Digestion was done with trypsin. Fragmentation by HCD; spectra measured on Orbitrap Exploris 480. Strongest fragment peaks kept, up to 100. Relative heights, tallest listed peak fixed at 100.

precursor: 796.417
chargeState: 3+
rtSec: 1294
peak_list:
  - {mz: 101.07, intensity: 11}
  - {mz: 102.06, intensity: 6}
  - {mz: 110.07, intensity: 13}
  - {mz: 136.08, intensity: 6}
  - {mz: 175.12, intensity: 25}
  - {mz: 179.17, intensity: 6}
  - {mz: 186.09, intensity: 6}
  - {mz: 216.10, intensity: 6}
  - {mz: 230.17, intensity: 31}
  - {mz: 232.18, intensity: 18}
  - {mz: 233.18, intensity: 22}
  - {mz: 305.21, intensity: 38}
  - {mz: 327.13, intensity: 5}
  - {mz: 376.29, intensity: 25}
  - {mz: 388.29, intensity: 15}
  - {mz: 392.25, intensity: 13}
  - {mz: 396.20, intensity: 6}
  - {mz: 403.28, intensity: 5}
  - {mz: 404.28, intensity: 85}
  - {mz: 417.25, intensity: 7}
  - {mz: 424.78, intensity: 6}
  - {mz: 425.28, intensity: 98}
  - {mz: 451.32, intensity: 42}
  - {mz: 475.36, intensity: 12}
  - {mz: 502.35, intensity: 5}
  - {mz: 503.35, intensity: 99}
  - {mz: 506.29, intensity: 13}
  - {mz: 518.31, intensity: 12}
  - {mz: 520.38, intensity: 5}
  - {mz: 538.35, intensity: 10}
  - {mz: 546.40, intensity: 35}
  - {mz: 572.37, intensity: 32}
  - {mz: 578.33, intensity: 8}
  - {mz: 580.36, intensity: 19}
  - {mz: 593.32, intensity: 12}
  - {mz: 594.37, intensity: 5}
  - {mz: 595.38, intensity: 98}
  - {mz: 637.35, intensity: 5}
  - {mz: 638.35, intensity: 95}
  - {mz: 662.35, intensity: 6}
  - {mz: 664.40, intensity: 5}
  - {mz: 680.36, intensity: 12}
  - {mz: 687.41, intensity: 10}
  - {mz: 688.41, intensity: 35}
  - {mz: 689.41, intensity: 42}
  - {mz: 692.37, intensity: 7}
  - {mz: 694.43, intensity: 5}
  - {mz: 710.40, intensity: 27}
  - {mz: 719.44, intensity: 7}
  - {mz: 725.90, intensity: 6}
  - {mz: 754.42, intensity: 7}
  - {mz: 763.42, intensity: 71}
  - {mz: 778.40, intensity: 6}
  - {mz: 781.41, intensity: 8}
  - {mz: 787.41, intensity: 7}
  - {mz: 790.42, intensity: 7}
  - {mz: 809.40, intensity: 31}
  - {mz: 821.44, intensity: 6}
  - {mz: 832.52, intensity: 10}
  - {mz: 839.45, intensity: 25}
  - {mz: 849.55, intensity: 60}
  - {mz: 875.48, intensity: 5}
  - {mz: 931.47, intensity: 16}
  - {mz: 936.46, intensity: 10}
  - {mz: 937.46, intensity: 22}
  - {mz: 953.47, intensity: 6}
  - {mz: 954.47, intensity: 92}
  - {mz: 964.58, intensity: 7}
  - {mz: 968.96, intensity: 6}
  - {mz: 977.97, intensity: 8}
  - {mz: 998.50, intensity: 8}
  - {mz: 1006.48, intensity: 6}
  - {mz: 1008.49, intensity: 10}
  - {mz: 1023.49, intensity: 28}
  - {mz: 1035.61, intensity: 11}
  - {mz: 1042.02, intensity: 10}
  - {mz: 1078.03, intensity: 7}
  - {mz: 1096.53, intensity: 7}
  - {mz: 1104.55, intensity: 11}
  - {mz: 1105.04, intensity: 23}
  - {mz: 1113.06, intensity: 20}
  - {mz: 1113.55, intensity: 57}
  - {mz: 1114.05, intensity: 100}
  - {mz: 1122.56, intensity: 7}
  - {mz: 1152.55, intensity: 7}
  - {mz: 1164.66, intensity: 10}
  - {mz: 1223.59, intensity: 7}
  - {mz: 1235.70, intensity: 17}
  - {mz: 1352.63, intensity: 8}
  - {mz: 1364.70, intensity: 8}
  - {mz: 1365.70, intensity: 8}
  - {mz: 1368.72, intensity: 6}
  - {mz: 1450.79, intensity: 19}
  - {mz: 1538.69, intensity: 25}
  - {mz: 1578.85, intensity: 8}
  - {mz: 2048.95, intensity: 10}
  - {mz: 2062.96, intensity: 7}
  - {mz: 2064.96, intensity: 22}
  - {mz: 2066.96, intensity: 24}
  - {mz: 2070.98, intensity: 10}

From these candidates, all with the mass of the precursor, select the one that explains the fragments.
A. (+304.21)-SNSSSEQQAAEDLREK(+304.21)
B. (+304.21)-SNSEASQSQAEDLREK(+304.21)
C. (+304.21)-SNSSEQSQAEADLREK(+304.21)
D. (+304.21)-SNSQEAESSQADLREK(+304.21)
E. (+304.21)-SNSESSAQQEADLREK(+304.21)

C
Matched b and y ions by option: 16 for A, 15 for B, 24 for C, 14 for D and 18 for E.

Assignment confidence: 0.99
Fragment matches: imm. Q = 101.07, imm. E = 102.06, cleaved tag = 305.21, b1+ = 392.25, y4++ = 425.28, y1+ = 451.32, b2+ = 506.29, y6++ = 518.31, y2+ = 580.36, b3+ = 593.32, b4-H2O+ = 662.35, b4+ = 680.36, y3-NH3+ = 719.44, y10++ = 725.90, y11-NH3++ = 781.41, parent-H2O+++ = 790.42, b5+ = 809.40, y4-NH3+ = 832.52, y4+ = 849.55, b6+ = 937.46, y5+ = 964.58, b15++ = 968.96, y15++ = 998.50, b7-H2O+ = 1006.48, y6+ = 1035.61, b8+ = 1152.55, y7+ = 1164.66, b9+ = 1223.59, y8+ = 1235.70, b10+ = 1352.63, y10+ = 1450.79, b12+ = 1538.69, y11+ = 1578.85